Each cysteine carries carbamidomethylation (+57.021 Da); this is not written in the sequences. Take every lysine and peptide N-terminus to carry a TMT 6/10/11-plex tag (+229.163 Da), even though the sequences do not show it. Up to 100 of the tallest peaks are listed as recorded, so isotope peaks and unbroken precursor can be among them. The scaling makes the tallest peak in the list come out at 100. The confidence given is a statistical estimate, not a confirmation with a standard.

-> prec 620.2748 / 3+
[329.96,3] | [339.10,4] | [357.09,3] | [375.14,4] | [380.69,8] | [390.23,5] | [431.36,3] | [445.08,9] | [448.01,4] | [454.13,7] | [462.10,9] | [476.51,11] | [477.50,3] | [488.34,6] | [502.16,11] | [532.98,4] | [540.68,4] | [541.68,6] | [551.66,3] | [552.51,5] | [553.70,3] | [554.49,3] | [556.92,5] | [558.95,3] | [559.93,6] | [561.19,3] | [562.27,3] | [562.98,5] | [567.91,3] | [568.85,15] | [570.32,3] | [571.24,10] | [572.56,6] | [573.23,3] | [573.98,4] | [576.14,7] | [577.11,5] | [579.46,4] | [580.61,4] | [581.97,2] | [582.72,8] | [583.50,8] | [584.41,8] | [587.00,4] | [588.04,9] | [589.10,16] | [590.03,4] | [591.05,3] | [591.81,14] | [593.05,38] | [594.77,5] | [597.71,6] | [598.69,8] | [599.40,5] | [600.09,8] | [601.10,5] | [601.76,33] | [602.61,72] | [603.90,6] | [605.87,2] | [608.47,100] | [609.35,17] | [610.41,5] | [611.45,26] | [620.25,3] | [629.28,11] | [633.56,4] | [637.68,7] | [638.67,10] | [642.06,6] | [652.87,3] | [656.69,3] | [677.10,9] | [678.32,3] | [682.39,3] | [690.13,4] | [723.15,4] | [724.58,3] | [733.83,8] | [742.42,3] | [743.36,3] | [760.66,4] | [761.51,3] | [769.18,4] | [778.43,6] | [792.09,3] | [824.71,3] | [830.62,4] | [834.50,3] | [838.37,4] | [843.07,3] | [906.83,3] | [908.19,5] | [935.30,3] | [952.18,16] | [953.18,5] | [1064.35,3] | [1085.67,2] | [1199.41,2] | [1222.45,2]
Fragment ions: none
Rank 1: no peptide assigned
Measured neutral mass: 1857.803 Da

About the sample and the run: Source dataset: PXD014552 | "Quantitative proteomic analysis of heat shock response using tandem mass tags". Sample source (organism): Saccharomyces cerevisiae. Experimental condition: run type: fraction series; method: TMT 2-plex, multinotch SPS-MS3, Orbitrap Fusion; fraction: fraction 10. Low-resolution MS/MS; allow 0.5 m/z on fragment masses.